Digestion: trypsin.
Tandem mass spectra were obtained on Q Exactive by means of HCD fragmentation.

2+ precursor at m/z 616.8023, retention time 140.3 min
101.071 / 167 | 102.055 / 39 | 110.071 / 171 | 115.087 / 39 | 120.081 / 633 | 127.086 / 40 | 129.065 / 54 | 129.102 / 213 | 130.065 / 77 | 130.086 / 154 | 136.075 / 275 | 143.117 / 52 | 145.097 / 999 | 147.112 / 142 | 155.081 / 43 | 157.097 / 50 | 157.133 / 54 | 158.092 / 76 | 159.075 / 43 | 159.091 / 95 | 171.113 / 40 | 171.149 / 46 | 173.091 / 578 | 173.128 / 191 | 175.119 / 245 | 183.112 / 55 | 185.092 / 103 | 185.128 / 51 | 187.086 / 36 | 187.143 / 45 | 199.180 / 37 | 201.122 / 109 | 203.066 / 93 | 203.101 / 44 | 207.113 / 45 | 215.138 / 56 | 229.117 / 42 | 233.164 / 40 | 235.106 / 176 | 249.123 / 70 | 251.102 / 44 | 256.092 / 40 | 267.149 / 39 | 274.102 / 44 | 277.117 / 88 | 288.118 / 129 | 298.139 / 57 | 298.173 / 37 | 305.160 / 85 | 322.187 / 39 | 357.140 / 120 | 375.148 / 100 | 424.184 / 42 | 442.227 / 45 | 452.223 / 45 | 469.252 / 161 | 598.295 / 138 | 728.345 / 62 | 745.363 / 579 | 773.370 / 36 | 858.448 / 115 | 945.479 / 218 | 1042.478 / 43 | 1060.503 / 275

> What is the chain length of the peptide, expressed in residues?
Its length is 10 residues.

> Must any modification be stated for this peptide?
Nope.

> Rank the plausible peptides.
TADSIFEFFR
Confidence in the match: high

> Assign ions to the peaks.
E immonium (102.06), F immonium (120.08), a2 (145.10), b2-H2O (155.08), y1-NH3 (158.09), b2 (173.09), int(SI-CO) (173.13), y1 (175.12), int(SI-H2O) (183.11), int(SI) (201.12), int(DS) (203.07), int(FE-CO) (249.12), int(ADS-H2O) (256.09), int(ADS) (274.10), int(FE) (277.12), b3 (288.12), y2-NH3 (305.16), y2 (322.19), b4-H2O (357.14), b4 (375.15), int(FEF) (424.18), y3-NH3 (452.22), y3 (469.25), y4 (598.30), y5-NH3 (728.35), y5 (745.36), y6 (858.45), y7 (945.48), y8 (1060.50)